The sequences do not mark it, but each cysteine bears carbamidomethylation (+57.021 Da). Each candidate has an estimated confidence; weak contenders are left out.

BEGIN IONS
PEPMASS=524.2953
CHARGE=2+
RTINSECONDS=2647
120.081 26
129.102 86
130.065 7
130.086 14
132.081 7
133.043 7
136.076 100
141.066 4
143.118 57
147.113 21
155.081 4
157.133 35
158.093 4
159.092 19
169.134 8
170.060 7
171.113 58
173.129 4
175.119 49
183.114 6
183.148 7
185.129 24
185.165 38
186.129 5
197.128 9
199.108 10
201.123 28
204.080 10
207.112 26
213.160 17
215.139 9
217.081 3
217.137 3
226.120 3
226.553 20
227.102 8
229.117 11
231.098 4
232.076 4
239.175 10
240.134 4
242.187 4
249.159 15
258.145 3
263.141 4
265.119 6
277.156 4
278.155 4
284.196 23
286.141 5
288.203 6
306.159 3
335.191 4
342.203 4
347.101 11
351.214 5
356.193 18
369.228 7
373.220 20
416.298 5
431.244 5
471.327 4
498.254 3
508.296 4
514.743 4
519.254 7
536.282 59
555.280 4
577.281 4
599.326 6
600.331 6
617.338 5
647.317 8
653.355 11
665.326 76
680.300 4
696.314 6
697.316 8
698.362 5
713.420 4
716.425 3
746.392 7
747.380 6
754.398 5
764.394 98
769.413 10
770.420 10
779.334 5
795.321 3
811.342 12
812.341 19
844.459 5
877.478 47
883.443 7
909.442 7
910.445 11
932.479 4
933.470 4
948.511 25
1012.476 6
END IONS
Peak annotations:
175.119: y1 +R
373.220: y3 +PT
536.282: y4 +Y
665.326: y5 +E
764.394: y6 +V
877.478: y7 +I
948.511: y8 +A
171.113: b2 +VA
284.196: b3 +I
158.093: y1-17
356.193: y3-17
519.254: y4-17
647.317: y5-18
143.118: a2
157.133: AI-28 internal
185.129: AI internal
185.165: IV-28 internal
199.108: PT internal
201.123: VE-28 internal
213.160: IV internal
229.117: VE internal
342.203: IVE internal
136.076: imm. Y
Sequences that fit:
1. VAIVEYPTR | high
Bonds covered: 7 of 8; Protein match: Transcription termination/antitermination protein NusG (nusG, H9UCM8); Protein positions: 211-219; Protein's organism: Fervidobacterium pennivorans; Neutral mass: 1046.576 Da; Order not shown by the fragments: P7-T8

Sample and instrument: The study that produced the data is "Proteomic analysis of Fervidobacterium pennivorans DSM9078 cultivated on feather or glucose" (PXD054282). Organism: Fervidobacterium pennivorans DSM 9078. The sample: strain: DSM 9078; genome: CP003260. Proteolysis was carried out with trypsin. These spectra were measured on Orbitrap Exploris 480.